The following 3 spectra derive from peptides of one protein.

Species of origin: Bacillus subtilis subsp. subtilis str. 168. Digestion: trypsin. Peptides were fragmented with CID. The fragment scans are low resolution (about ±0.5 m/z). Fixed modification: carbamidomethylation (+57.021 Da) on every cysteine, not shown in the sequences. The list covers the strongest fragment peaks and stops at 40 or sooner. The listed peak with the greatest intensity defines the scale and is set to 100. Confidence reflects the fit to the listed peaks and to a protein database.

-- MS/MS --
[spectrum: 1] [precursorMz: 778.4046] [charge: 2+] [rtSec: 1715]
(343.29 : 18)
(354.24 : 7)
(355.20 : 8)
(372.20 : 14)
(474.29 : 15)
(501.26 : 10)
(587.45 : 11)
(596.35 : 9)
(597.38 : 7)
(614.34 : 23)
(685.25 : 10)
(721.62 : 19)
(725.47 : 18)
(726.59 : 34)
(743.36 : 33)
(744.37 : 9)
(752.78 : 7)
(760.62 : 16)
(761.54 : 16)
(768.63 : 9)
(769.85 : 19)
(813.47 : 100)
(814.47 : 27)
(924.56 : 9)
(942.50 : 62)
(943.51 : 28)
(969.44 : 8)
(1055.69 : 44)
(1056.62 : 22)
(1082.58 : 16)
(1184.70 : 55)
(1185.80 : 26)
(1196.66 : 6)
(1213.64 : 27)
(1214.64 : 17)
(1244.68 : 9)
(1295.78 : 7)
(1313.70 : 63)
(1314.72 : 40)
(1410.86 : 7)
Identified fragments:
343.29 y_3
474.29 y_4
587.45 y_5
813.47 y_7
942.50 y_8
1055.69 y_9
1184.70 y_10
1313.70 y_11
721.62 y_12²⁺
372.20 b_3
501.26 b_4
614.34 b_5
743.36 b_6
969.44 b_8
1082.58 b_9
1213.64 b_10
924.56 y_8-H2O
1295.78 y_11-H2O
354.24 b_3-H2O
355.20 b_3-NH3
596.35 b_5-H2O
725.47 b_6-H2O
1196.66 b_10-NH3
744.37 b_6 iso1
814.47 y_7 iso1
943.51 y_8 iso1
1056.62 y_9 iso1
1185.80 y_10 iso1
1214.64 b_10 iso1
1314.72 y_11 iso1
Candidate peptides:
#1 NKEEIEPEIMPVK: 99%

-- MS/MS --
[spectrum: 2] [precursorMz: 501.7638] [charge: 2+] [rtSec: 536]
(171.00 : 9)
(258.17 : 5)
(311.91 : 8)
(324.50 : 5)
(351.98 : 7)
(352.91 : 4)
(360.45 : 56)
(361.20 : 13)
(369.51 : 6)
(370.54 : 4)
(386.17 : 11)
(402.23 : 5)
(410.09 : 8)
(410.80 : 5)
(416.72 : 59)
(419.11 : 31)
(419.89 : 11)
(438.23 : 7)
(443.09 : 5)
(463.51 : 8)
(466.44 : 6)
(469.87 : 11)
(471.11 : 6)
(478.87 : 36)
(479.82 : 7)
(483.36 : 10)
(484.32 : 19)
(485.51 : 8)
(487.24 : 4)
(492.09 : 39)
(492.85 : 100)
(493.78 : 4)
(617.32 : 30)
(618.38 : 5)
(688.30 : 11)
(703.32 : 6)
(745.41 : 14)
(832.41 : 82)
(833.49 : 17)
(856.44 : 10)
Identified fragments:
617.32 y_6
688.30 y_7
745.41 y_8
832.41 y_9
416.72 y_9²⁺
466.44 y_10²⁺
171.00 b_2
258.17 b_3
386.17 b_5
443.09 b_6
856.44 b_10
492.85 p-H2O²⁺
618.38 y_6 iso1
833.49 y_9 iso1
Candidate peptides:
#1 AVSGAGNEAVK: 99%

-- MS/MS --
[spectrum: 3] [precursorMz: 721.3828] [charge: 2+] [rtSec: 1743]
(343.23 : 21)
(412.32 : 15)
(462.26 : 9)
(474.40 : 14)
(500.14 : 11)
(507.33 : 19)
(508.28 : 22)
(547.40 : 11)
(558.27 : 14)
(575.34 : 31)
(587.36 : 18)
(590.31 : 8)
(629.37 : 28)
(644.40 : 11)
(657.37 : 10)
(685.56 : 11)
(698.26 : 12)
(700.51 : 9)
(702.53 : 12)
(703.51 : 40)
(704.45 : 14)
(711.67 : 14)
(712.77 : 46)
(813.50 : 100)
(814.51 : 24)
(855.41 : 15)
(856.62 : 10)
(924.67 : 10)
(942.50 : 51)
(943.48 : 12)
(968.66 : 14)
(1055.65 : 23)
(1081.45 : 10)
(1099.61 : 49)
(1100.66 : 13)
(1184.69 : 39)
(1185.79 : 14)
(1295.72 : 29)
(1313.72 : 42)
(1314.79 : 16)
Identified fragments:
343.23 y_3
474.40 y_4
587.36 y_5
813.50 y_7
942.50 y_8
1055.65 y_9
1184.69 y_10
1313.72 y_11
657.37 y_11²⁺
629.37 b_5
855.41 b_7
968.66 b_8
1099.61 b_9
1295.72 b_11
712.77 p-H2O²⁺
814.51 y_7 iso1
943.48 y_8 iso1
1100.66 b_9 iso1
1185.79 y_10 iso1
1314.79 y_11 iso1
Candidate peptides:
#1 KEEIEPEIMPVK: 99%

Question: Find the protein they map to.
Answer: Aspartate-semialdehyde dehydrogenase (asd, Q04797).

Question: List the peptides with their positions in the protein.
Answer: AVSGAGNEAVK (158-168), NKEEIEPEIMPVK (179-191), KEEIEPEIMPVK (180-191).

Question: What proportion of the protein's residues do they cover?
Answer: Coverage: 24 of 346 residues, 7%.